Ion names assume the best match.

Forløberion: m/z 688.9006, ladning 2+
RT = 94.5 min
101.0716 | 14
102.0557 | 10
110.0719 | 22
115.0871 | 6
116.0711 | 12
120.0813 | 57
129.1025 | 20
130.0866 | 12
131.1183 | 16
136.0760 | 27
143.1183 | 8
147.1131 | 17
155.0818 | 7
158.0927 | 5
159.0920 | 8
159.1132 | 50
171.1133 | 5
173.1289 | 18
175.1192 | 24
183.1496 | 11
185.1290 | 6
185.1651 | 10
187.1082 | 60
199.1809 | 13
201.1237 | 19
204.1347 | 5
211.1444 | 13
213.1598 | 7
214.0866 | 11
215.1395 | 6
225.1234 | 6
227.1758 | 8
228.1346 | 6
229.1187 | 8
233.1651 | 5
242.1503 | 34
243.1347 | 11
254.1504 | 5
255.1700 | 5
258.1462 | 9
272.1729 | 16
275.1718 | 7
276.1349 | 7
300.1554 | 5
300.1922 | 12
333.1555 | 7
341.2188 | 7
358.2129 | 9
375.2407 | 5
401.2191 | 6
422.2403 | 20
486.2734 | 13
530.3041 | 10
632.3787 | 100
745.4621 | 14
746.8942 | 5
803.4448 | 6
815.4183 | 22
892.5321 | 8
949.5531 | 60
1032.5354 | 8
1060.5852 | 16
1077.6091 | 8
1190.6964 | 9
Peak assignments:
632.3787  y5
949.5531  y8
187.1082  b2
120.0813  imm F
159.1132  a2
242.1503  internal-LQ
422.2403  y3
129.1025  y1-H2O
147.1131  y1
1060.5852  y9-NH3
745.4621  y6
101.0716  imm Q
211.1444  internal-IP
486.2734  internal-PLFQ
130.0866  y1-NH3
300.1922  b3
183.1496  internal-IP-CO
185.1651  internal-VL-CO
258.1462  y2-NH3
1190.6964  y10
358.2129  internal-FIP
1077.6091  y9
892.5321  y7
276.1349  internal-FQ
213.1598  internal-VL
275.1718  y2
333.1555  internal-QGF
341.2188  internal-VLQ
Match: SVLQGFIPLFQK [0.99]
Mods: none
Elemental formula: C67H105N15O16
Calculated monoisotopic mass: 1375.7864 Da
Intensity explained: 63%
Bonds covered: 9 of 11
Order not shown by the fragments: S1-V2, P8-L9

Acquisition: The sample was taken from Homo sapiens. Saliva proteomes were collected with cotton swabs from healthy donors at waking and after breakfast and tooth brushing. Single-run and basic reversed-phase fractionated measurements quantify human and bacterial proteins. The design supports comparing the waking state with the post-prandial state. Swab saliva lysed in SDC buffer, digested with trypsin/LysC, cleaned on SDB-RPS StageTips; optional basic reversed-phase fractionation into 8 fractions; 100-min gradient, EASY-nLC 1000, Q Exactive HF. Conditions of this sample: material: saliva; clinical group: healthy; fraction: 2. Fragmentation technique: HCD.